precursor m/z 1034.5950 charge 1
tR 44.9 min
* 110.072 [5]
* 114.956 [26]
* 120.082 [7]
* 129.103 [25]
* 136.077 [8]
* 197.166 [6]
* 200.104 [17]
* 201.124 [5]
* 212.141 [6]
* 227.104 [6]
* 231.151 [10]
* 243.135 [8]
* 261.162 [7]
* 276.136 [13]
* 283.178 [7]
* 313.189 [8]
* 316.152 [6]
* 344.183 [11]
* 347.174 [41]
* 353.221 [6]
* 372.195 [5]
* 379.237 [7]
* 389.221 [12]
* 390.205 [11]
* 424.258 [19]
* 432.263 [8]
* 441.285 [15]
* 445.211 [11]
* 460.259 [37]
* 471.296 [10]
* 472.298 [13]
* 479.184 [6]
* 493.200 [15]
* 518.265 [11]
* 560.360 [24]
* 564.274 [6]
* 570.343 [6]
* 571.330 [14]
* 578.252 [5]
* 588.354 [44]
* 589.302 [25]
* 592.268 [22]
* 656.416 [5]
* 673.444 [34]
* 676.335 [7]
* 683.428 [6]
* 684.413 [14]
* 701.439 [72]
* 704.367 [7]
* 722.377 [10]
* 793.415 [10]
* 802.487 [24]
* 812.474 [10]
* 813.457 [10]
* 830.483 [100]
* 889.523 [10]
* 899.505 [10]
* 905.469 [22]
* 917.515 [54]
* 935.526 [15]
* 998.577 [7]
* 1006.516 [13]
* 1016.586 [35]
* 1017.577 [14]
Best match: KIAQFLESV 99%
Modified residues: none; Error: +6.7 ppm; Share of listed intensity explained: 69%; Order not shown by the fragments: K1-I2
What each peak is: F immonium 120.082 | int. AQ 200.104 | int. LE 243.135 | int. FL 261.162 | int. QF 276.136 | int. IAQ 313.189 | y3-H2O 316.152 | int. AQF 347.174 | int. FLE-H2O 372.195 | int. QFL 389.221 | int. FLE 390.205 | b4-NH3 424.258 | b4 441.285 | int. IAQF 460.259 | int. QFLE 518.265 | a5 560.360 | b5-H2O 570.343 | b5-NH3 571.330 | b5 588.354 | a6 673.444 | b6-H2O 683.428 | b6-NH3 684.413 | b6 701.439 | y6-H2O 704.367 | y6 722.377 | y7 793.415 | a7 802.487 | b7-H2O 812.474 | b7-NH3 813.457 | b7 830.483 | a8 889.523 | b8-H2O 899.505 | b8 917.515 | parent-H2O 1016.586 | parent-NH3 1017.577

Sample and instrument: Species of origin: Homo sapiens. Experimental condition: strain: Karpas-1106P; material: cells (cell line); health: primary mediastinal large B-cell lymphoma; extract: HLA class-I bound peptides (W6/32 immunopurification). Enzyme field: none; sample not digested. Recorded with HCD fragmentation (instrument: Q Exactive).